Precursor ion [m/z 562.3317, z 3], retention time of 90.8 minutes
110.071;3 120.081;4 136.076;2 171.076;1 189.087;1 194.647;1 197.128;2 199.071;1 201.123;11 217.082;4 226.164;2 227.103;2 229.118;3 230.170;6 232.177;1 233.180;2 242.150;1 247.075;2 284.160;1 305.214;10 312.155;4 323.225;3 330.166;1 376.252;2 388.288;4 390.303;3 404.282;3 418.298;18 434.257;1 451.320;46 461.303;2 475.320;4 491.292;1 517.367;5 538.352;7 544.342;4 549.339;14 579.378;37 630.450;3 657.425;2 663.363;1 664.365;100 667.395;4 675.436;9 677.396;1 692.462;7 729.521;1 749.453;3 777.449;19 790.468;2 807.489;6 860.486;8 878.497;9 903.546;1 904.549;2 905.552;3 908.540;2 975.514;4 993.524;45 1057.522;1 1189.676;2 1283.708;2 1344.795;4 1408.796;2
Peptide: (+304.21)-LMDITDIQK(+304.21)
Match probability: 99%
Mods: a TMTpro tag on the N-terminus and a TMTpro tag on K9
Calculated monoisotopic mass: 1683.9726 Da
Error: +0.4 ppm
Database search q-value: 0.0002
Measured neutral mass: 1683.973 Da
Order not shown by the fragments: none
Peak identities:
m/z 189.087: internal-TD-CO
m/z 199.071: internal-TD-H2O
m/z 201.123: internal-DI-CO
m/z 217.082: internal-TD
m/z 226.164: y1 2+
m/z 229.118: internal-DI
m/z 242.150: internal-IQ
m/z 247.075: internal-MD
m/z 305.214: tag ion
m/z 312.155: internal-DIT-H2O
m/z 330.166: internal-DIT
m/z 390.303: a1
m/z 418.298: b1
m/z 451.320: y1
m/z 549.339: b2
m/z 579.378: y2
m/z 664.365: b3
m/z 675.436: y3-NH3
m/z 692.462: y3
m/z 749.453: a4
m/z 777.449: b4
m/z 790.468: y4-NH3
m/z 807.489: y4
m/z 860.486: b5-H2O
m/z 878.497: b5
m/z 908.540: y5
m/z 975.514: b6-H2O
m/z 993.524: b6

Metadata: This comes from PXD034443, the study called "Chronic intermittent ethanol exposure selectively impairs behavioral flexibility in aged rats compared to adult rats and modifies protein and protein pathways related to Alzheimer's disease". Species sampled: Rattus norvegicus. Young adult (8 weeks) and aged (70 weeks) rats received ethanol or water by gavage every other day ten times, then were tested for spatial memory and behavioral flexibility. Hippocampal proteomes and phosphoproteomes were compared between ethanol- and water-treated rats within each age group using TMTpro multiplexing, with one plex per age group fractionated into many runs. Enzyme used for proteolysis: trypsin. Instrument for these spectra: Q Exactive HF.